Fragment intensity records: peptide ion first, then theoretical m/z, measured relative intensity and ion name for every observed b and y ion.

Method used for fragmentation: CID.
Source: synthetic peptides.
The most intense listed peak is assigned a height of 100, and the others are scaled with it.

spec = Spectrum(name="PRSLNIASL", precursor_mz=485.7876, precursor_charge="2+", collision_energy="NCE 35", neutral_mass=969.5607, peak_mz=[219.134, 254.161, 284.664, 290.171, 341.193, 376.724, 403.255, 420.240, 437.261, 454.277, 517.298, 568.320, 630.382, 681.404, 717.414, 752.441, 839.473, 873.515], i=[46, 8, 8, 16, 10, 18, 6, 100, 1, 46, 2, 14, 2, 72, 3, 83, 26, 1], label=["y2", "b2", "b5^2+", "y3", "b3", "b7^2+", "y4", "b8^2+", "y8^2+", "b4", "y5", "b5", "y6", "b6", "y7", "b7", "b8", "y8"])

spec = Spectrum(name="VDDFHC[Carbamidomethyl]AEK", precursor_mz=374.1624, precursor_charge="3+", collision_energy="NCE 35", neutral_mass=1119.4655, peak_mz=[215.103, 307.632, 322.645, 330.130, 396.179, 453.692, 507.223, 511.206], i=[5, 1, 2, 3, 9, 40, 2, 100], label=["b2", "b5^2+", "y5^2+", "b3", "y6^2+", "y7^2+", "y4", "y8^2+"])

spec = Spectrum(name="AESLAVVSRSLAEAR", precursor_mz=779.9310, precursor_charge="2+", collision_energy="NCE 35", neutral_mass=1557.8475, peak_mz=[246.156, 288.119, 375.199, 401.203, 445.246, 446.236, 472.240, 500.775, 544.315, 559.320, 571.309, 579.833, 636.375, 646.352, 679.891, 744.412, 757.409, 889.485, 913.510, 988.553, 1000.542, 1087.622, 1113.626, 1184.663, 1313.706, 1384.743], i=[27, 3, 2, 2, 1, 3, 3, 1, 2, 4, 3, 2, 3, 16, 100, 2, 2, 2, 10, 2, 3, 1, 15, 12, 91, 15], label=["y2", "b3", "y3", "b4", "y8^2+", "y4", "b5", "b10^2+", "y10^2+", "y5", "b6", "y11^2+", "y12^2+", "y6", "y13^2+", "y14^2+", "b8", "y8", "b9", "y9", "b10", "y10", "b11", "b12", "b13", "b14"])

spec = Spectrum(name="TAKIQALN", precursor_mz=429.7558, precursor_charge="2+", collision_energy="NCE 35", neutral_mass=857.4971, peak_mz=[133.061, 173.092, 207.639, 246.145, 301.187, 307.187, 317.182, 363.729, 379.232, 414.271, 445.241, 542.330, 558.325, 613.367, 686.420, 726.451], i=[25, 9, 2, 8, 5, 2, 16, 23, 3, 11, 5, 23, 8, 16, 31, 100], label=["y1", "b2", "b4^2+", "y2", "b3", "b6^2+", "y3", "b7^2+", "y7^2+", "b4", "y4", "b5", "y5", "b6", "y6", "b7"])

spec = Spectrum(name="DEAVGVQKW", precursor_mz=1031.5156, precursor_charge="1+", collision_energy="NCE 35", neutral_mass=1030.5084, peak_mz=[316.114, 333.192, 415.182, 461.251, 472.204, 560.319, 571.272, 617.341, 699.331, 716.409, 787.446, 827.426, 916.489], i=[21, 16, 12, 36, 30, 11, 51, 80, 40, 60, 100, 19, 96], label=["b3", "y2", "b4", "y3", "b5", "y4", "b6", "y5", "b7", "y6", "y7", "b8", "y8"])

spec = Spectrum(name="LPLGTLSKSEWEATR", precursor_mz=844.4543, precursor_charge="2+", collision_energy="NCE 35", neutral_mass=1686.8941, peak_mz=[276.167, 324.228, 347.204, 381.250, 439.704, 476.246, 482.297, 513.795, 547.267, 595.381, 603.809, 606.835, 654.333, 662.326, 682.844, 706.875, 739.386, 757.398, 787.912, 791.368, 810.508, 878.400, 897.540, 1006.495, 1026.583, 1093.527, 1206.611, 1212.662, 1307.659, 1341.705, 1364.680, 1412.742, 1477.765, 1513.790], i=[3, 3, 8, 3, 3, 4, 9, 1, 1, 11, 4, 1, 8, 20, 34, 4, 24, 3, 100, 18, 27, 68, 5, 30, 11, 69, 27, 4, 8, 9, 24, 4, 11, 5], label=["y2", "b3", "y3", "b4", "y7^2+", "y4", "b5", "b10^2+", "y9^2+", "b6", "y10^2+", "b11^2+", "y11^2+", "y5", "y12^2+", "b13^2+", "y13^2+", "b14^2+", "y14^2+", "y6", "b8", "y7", "b9", "y8", "b10", "y9", "y10", "b11", "y11", "b12", "y12", "b13", "y13", "b14"])

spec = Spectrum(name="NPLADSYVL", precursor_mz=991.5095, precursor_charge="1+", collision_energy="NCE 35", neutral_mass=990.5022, peak_mz=[325.187, 396.224, 511.251, 598.283, 667.330, 761.346, 780.414, 860.415, 877.467], i=[2, 3, 10, 8, 1, 33, 1, 100, 5], label=["b3", "b4", "b5", "b6", "y6", "b7", "y7", "b8", "y8"])

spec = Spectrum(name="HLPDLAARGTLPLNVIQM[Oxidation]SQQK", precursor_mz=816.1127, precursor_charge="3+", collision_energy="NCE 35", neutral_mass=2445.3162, peak_mz=[251.150, 651.348, 678.393, 707.890, 735.415, 765.356, 784.949, 786.924, 841.491, 878.440, 900.493, 905.520, 992.554, 1091.551, 1098.594, 1145.643, 1155.136, 1301.688], i=[5, 2, 1, 1, 2, 2, 5, 1, 1, 2, 1, 1, 5, 2, 100, 2, 4, 1], label=["b2", "y11^2+", "b13^2+", "y12^2+", "b14^2+", "y6", "b15^2+", "y14^2+", "b16^2+", "y7", "y16^2+", "b17^2+", "y18^2+", "y9", "y20^2+", "b11", "y21^2+", "y11"])

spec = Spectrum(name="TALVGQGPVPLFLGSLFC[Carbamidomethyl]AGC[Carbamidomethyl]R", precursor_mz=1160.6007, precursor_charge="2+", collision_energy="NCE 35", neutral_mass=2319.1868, peak_mz=[392.171, 463.208, 570.325, 623.239, 627.346, 644.302, 700.844, 724.399, 749.371, 770.307, 823.467, 847.431, 875.942, 883.391, 920.520, 939.971, 968.482, 970.423, 1018.016, 1027.445, 1033.604, 1074.558, 1110.077, 1140.529, 1180.672, 1287.597, 1293.757, 1350.778, 1400.681, 1437.810, 1497.734, 1550.894, 1596.802, 1693.855, 1697.963, 1750.877, 1857.993, 1878.935, 1929.030, 1935.957, 1986.052], i=[3, 2, 4, 8, 3, 1, 5, 2, 2, 17, 12, 1, 6, 10, 2, 10, 26, 9, 12, 34, 8, 18, 2, 17, 4, 30, 13, 4, 2, 3, 100, 6, 2, 24, 7, 34, 3, 2, 3, 8, 1], label=["y3", "y4", "b6", "y5", "b7", "y11^2+", "y12^2+", "b8", "y13^2+", "y6", "b9", "y15^2+", "y16^2+", "y7", "b10", "y17^2+", "y18^2+", "y8", "y19^2+", "y9", "b11", "y20^2+", "y21^2+", "y10", "b12", "y11", "b13", "b14", "y12", "b15", "y13", "b16", "y14", "y15", "b17", "y16", "b18", "y17", "b19", "y18", "b20"])

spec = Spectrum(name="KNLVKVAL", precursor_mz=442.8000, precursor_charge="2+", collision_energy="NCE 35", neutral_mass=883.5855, peak_mz=[132.102, 203.139, 228.152, 243.145, 302.207, 341.734, 356.229, 377.253, 430.302, 455.298, 529.371, 583.393, 642.455, 682.461, 753.498, 756.498], i=[4, 17, 4, 5, 3, 5, 5, 23, 17, 18, 21, 15, 29, 23, 5, 100], label=["y1", "y2", "b4^2+", "b2", "y3", "b6^2+", "b3", "b7^2+", "y4", "b4", "y5", "b5", "y6", "b6", "b7", "y7"])